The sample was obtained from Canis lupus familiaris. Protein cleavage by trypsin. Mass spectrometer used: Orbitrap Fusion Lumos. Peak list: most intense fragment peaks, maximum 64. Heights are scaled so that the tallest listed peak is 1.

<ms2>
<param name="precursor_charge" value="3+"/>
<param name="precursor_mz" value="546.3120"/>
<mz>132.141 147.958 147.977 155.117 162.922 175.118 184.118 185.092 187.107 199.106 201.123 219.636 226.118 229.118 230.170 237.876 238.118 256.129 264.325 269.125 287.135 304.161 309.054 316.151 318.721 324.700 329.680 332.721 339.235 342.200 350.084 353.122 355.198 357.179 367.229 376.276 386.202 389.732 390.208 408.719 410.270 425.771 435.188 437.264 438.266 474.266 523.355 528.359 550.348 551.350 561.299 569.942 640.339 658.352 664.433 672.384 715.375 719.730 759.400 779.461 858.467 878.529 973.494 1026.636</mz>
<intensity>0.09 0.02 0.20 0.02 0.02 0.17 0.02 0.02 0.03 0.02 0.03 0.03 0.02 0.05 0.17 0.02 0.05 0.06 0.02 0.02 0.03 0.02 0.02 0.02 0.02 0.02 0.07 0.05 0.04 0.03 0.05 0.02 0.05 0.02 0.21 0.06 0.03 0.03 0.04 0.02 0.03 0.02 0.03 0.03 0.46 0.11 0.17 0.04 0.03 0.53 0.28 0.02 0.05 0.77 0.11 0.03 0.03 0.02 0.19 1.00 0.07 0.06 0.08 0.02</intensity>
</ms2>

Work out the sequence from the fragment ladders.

Neutral mass 1635.914 Da (precursor m/z 546.3120, 3+).

y ions: C-terminus first, starting mass water plus a proton (19.018):
y1 175.118: +156.100 = R
y2 304.161: +129.043 = E
y4 474.266: +170.105 = a gap that may be A + V, or G + L/I (this step gives no order)
y5 561.299: +87.033 = S
y6 658.352: +97.053 = P
y7 759.400: +101.048 = T
y8 858.467: +99.067 = V
y9 973.494: +115.027 = D
Going from the last y ion to the whole peptide (MH+): 663.43 = an open gap

Beginning at a proton (1.007), read the b ions from the N-terminus:
b1 367.229: +366.222 = H with the terminal +229.16
b2 438.266: +71.037 = A
b3 551.350: +113.084 = L/I
b4 664.433: +113.083 = L/I
b5 779.461: +115.028 = D
b6 878.529: +99.068 = V

What the steps support is [+229.1629]-HALLDVTPS[170.105]ER; they leave the rest open. I and L are not distinguished.

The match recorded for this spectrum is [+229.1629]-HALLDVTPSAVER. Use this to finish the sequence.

AV accounts for the 170.105 gap (calc. 170.106).
Calculated mass 1635.915 Da; observed 1635.914 Da.

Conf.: 0.99
Fragment assignments:
y1	175.118
y2	304.161
y4	474.266
y5	561.299
y6	658.352
y6++	329.680
y7	759.400
y8	858.467
y9	973.494
b1	367.229
b1++	184.118
b2	438.266
b2++	219.636
b3	551.350
b4	664.433
b4++	332.721
b5	779.461
b6	878.529
y2-NH3	287.135
y3-NH3	386.202
y6-H2O	640.339
a1	339.235
a2	410.270
a3	523.355
int PS	185.092
int TP	199.106
int VT	201.123
int LD	229.118
int PSA-H2O	238.118
int PSA	256.129
int DVT	316.151
int LLD	342.200
int PSAV	355.198
int TPSA	357.179
tag ion	230.170